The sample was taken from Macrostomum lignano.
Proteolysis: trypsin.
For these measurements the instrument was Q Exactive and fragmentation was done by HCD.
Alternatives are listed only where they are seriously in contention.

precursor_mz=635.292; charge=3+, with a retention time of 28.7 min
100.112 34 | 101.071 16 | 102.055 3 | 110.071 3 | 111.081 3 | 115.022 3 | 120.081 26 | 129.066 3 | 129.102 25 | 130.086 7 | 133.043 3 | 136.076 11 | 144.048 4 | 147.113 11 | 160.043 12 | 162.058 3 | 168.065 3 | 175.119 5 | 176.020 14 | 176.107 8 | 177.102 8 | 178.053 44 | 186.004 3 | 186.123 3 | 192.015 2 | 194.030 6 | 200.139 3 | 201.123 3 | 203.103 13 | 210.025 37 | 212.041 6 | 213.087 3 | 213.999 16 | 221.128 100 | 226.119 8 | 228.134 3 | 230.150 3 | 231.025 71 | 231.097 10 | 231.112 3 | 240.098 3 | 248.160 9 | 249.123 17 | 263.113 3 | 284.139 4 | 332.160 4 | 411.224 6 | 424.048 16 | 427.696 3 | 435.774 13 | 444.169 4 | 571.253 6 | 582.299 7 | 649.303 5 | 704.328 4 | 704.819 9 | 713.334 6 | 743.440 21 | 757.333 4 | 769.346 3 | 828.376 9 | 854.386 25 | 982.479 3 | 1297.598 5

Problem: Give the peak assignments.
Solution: y1 = 147.113, y2 = 248.160, y3 = 411.224, y4 = 571.253, y5 = 757.333, y6 = 854.386, y6++ = 427.696, y7 = 982.479, y11 = 1297.598, y11++ = 649.303, y12++ = 713.334, y14++ = 828.376, b2 = 249.123, y1-H2O = 129.102, y1-NH3 = 130.086, y2-H2O = 230.150, y12-H2O++ = 704.328, y12-NH3++ = 704.819, y13-NH3++ = 769.346, b2-H2O = 231.112, b3-H2O = 332.160, a2 = 221.128, int PWC[Carbamidomethyl] = 444.169, immonium Q = 101.071, immonium E = 102.055, immonium F = 120.081, immonium C(cam) = 133.043, immonium Y = 136.076

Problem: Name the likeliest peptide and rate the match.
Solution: TFTEQGGSNKPWC[Carbamidomethyl]YTK
Match confidence: high

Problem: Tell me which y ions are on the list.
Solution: y1, y2, y3, y4, y5, y6, y7, y11, y12 and y14.

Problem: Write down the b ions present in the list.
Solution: b2.

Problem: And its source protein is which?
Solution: MACPF domain-containing protein (BOX15_Mlig022132g2, A0A267E1U5), residues 1559 to 1574 (not unique: other genes encoding it, 4).

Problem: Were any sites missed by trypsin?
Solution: Count: 0.